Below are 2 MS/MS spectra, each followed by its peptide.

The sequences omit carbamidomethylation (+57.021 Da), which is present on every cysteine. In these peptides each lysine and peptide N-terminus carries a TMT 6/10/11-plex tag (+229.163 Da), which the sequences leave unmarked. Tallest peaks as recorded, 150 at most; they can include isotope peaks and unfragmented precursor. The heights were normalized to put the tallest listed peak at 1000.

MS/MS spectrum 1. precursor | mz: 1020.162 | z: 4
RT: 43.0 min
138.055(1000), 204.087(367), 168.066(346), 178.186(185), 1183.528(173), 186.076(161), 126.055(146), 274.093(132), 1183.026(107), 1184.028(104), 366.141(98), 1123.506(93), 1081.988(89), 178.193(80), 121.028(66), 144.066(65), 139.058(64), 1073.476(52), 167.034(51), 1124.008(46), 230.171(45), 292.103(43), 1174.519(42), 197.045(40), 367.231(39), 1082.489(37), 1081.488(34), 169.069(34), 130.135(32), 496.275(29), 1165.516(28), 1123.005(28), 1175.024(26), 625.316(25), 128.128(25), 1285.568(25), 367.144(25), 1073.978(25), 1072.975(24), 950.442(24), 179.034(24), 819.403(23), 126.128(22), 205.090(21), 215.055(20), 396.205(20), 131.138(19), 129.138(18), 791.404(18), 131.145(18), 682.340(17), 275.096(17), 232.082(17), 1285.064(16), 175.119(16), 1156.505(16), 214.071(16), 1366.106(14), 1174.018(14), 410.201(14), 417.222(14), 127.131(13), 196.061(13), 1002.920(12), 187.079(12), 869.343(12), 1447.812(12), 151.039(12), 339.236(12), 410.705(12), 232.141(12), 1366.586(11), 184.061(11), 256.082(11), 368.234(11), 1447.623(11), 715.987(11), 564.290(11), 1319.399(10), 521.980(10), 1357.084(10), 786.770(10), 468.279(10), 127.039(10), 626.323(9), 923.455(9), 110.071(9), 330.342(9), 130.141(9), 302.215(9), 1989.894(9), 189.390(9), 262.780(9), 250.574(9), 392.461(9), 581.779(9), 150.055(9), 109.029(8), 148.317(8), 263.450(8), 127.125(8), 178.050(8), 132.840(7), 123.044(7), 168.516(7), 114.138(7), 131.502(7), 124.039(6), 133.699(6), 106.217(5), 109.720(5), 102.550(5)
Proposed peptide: HEEGHMLN[Glycan:HexNAc4Hex5NeuAc1]CTCFGQGR selected as M+2 0.90
Modified residues: an N-glycan of composition HexNAc4Hex5NeuAc1 on N8 | Monoisotopic mass: 4074.6225 Da | Backbone bonds with an ion: 10 of 15 | Precursor neutral mass: 4076.619 Da (M+2 peak) | Stretches of unproven order: L7-C11, G13-Q14
Annotated peaks: 126.13 reporter, 127.13 reporter, 127.13 reporter, 128.13 reporter, 129.14 reporter, 130.14 reporter, 130.14 reporter, 131.14 reporter, 131.15 reporter, 138.06 ox HexNAc fragment, 139.06 ox HexNAc fragment iso1, 144.07 ox HexNAc fragment, 168.07 ox HexNAc-2H2O, 169.07 ox HexNAc-2H2O iso1, 175.12 y1, 186.08 ox HexNAc-H2O, 187.08 ox HexNAc-H2O iso1, 204.09 ox HexNAc, 205.09 ox HexNAc iso1, 230.17 cleaved tag, 232.14 y2, 274.09 ox NeuAc-H2O, 275.10 ox NeuAc-H2O iso1, 292.10 ox NeuAc, 339.24 a1, 366.14 ox HexHexNAc, 367.14 ox HexHexNAc iso1, 367.23 b1, 368.23 b1 iso1, 410.20 b5 2+, 410.71 b5 2+ iso1, 417.22 y4, 468.28 a2, 496.28 b2, 564.29 y5, 625.32 b3, 626.32 b3 iso1, 682.34 b4, 791.40 a5, 819.40 b5, 950.44 b6, 1081.49 Y0 2+, 1081.99 Y0 2+ iso1, 1082.49 Y0 2+ iso2, 1183.03 Y1 2+, 1183.53 Y1 2+ iso1, 1184.03 Y1 2+ iso2

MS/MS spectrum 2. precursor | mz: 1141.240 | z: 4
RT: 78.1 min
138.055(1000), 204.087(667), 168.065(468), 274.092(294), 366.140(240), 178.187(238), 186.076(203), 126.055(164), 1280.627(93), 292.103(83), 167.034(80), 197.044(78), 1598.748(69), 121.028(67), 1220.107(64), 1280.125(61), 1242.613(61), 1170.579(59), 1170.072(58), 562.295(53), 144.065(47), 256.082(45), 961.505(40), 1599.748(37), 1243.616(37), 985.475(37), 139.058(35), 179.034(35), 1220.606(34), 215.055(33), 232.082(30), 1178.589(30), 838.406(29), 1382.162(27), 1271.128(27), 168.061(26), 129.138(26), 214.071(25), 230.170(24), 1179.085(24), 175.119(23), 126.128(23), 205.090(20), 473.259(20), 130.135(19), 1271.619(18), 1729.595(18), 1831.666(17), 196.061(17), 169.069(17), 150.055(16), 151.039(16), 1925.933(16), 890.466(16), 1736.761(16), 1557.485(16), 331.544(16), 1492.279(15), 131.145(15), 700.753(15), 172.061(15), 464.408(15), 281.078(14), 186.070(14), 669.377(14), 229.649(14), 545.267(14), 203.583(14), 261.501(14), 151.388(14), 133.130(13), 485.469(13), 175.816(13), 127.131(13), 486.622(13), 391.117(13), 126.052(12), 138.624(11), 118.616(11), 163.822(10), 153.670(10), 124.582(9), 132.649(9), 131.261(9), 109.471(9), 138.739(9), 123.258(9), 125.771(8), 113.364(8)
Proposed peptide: EN[Glycan:HexNAc4Hex5NeuAc2]LTAPGSDSAVFFEQGTTR selected as M+1 0.90
Modified residues: an N-glycan of composition HexNAc4Hex5NeuAc2 on N2 | Monoisotopic mass: 4559.9270 Da | Backbone bonds with an ion: 7 of 19 | Precursor neutral mass: 4560.931 Da (M+1 peak) | Stretches of unproven order: E1-N2, L3-A5, P6-D9, S10-V12, F14-E15, Q16-T19
Annotated peaks: 126.13 reporter, 127.13 reporter, 129.14 reporter, 130.14 reporter, 131.15 reporter, 138.06 ox HexNAc fragment, 139.06 ox HexNAc fragment iso1, 144.07 ox HexNAc fragment, 168.07 ox HexNAc-2H2O, 169.07 ox HexNAc-2H2O iso1, 175.12 y1, 186.08 ox HexNAc-H2O, 204.09 ox HexNAc, 205.09 ox HexNAc iso1, 230.17 cleaved tag, 274.09 ox NeuAc-H2O, 292.10 ox NeuAc, 366.14 ox HexHexNAc, 473.26 b2, 545.27 y5-NH3, 562.30 y5, 669.38 b4-H2O, 838.41 y7, 985.48 y8, 1178.59 Y0 2+, 1179.09 Y0 2+ iso1, 1242.61 y11, 1243.62 y11 iso1, 1280.13 Y1 2+, 1280.63 Y1 2+ iso1, 1598.75 y15, 1599.75 y15 iso1

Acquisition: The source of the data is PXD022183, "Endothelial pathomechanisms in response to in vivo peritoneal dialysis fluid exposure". Sample from Homo sapiens. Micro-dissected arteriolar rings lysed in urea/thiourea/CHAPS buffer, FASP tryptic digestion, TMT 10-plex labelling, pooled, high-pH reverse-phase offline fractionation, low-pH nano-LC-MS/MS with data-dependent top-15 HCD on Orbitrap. Enzyme used for proteolysis: trypsin. Instrument: Q Exactive, HCD.